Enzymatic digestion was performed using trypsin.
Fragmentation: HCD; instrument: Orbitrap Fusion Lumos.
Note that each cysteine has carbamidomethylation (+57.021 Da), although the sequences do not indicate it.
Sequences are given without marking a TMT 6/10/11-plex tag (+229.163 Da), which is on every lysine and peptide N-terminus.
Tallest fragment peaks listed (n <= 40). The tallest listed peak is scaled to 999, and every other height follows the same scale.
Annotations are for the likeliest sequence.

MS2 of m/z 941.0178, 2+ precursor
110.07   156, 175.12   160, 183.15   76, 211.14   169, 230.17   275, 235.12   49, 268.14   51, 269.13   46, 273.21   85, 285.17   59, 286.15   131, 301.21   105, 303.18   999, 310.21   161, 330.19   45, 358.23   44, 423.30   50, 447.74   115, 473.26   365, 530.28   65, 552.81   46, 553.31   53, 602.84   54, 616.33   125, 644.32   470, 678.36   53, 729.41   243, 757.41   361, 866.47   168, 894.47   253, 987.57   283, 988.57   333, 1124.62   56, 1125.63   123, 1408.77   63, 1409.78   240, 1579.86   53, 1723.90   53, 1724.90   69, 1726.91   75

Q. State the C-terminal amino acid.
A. Arginine [R].

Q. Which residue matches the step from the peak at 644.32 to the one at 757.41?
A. The step is 113.09; leucine or isoleucine (L/I) has residue mass 113.08 and matches it.

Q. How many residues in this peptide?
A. Its length is 15 residues.

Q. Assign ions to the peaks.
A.
175.12 → y1 +R
303.18 → y2 +Q
678.36 → y5 +LFD
987.57 → y8 +PLV
1124.62 → y9 +H
1408.77 → y12 +GNL
301.21 → b1 +A
358.23 → b2 +G
473.26 → b3 +D
530.28 → b4 +G
644.32 → b5 +N
757.41 → b6 +L
894.47 → b7 +H
447.74 → b7++
552.81 → b9++ +PL
285.17 → y2-H2O
286.15 → y2-NH3
273.21 → a1
616.33 → a5
729.41 → a6
866.47 → a7
183.15 → internal-PL-CO
211.14 → internal-PL
235.12 → internal-HP
310.21 → internal-PLV
423.30 → internal-PLVL
110.07 → Imm-H
230.17 → tag ion
553.31 → b9++ M+1
988.57 → y8 M+1

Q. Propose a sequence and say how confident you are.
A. AGDGNLHPLVLFDQR
Confidence: very strong, 99%